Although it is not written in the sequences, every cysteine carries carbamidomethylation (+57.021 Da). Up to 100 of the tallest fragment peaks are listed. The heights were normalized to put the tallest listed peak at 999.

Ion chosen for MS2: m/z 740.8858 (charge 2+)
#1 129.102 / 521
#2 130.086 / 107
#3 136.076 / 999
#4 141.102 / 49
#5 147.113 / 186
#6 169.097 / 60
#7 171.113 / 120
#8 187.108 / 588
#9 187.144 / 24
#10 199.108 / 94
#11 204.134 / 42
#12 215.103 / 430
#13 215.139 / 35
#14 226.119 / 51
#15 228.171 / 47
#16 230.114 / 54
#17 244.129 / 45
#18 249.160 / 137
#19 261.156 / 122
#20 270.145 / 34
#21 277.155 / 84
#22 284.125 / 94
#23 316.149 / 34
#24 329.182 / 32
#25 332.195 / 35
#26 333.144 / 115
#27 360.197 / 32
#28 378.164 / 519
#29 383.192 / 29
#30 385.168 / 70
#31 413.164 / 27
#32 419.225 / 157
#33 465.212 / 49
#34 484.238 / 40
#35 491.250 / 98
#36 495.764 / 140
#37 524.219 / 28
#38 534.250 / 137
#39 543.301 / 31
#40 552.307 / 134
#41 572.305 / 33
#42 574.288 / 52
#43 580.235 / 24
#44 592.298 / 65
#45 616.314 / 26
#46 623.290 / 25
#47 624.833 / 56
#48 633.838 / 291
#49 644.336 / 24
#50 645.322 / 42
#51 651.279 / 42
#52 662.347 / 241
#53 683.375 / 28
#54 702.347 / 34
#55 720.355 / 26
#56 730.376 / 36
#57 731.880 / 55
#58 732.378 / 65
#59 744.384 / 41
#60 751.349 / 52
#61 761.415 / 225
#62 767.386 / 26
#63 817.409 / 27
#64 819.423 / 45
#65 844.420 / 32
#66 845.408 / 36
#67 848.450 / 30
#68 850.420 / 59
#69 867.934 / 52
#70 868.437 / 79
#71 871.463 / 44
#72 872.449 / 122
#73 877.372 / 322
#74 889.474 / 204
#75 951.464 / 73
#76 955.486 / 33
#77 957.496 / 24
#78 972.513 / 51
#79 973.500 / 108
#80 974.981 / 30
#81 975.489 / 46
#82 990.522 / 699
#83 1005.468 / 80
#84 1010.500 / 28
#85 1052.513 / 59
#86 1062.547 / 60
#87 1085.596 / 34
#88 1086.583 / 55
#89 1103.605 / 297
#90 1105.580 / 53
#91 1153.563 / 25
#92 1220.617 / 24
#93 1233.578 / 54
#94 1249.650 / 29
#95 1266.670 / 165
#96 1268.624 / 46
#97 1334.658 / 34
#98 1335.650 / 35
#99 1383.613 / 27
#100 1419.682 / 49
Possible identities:
1. DVYLTQVKDSANK (firm, 99%)
Modified residues: none | Theoretical neutral mass: 1479.7569 Da | Matched intensity: 76% | Bond coverage: 12 of 12 | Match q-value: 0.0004 | Source protein: Apolipoprotein A-I (LOC127362115, A0A8P4GDQ8) | Protein positions: 37-49 | Protein's organism: Dicentrarchus labrax | Neutral mass: 1479.757 Da
Interpreted peaks: 129.102 is y1-H2O | 130.086 is y1-NH3 | 136.076 is immonium Y | 147.113 is y1 | 187.108 is a2 | 187.144 is internal-LT-CO | 215.103 is b2 | 215.139 is internal-LT | 228.171 is internal-VK | 230.114 is internal-TQ | 244.129 is y2-NH3 | 249.160 is internal-YL-CO | 261.156 is y2 | 277.155 is internal-YL | 329.182 is internal-TQV | 332.195 is y3 | 378.164 is b3 | 419.225 is y4 | 491.250 is b4 | 495.764 is y9++ | 534.250 is y5 | 543.301 is y10-H2O++ | 552.307 is y10++ | 574.288 is b5-H2O | 592.298 is b5 | 624.833 is y11-H2O++ | 633.838 is y11++ | 644.336 is y6-H2O | 645.322 is y6-NH3 | 662.347 is y6 | 683.375 is y12++ | 702.347 is b6-H2O | 720.355 is b6 | 731.880 is precursor-H2O++ | 732.378 is precursor-NH3++ | 744.384 is y7-NH3 | 761.415 is y7 | 819.423 is b7 | 871.463 is y8-H2O | 872.449 is y8-NH3 | 889.474 is y8 | 972.513 is y9-H2O | 973.500 is y9-NH3 | 990.522 is y9 | 1062.547 is b9 | 1085.596 is y10-H2O | 1086.583 is y10-NH3 | 1103.605 is y10 | 1220.617 is b11 | 1249.650 is y11-NH3 | 1266.670 is y11 | 1334.658 is b12 | 1335.650 is b12 M+1

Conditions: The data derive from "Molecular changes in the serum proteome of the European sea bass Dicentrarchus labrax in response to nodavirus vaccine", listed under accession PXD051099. The sample was prepared from Dicentrarchus labrax. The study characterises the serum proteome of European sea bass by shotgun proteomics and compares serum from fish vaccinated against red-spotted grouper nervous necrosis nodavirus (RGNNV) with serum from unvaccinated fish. Protease for the digest: trypsin. The measurements were made on Orbitrap Exploris 480.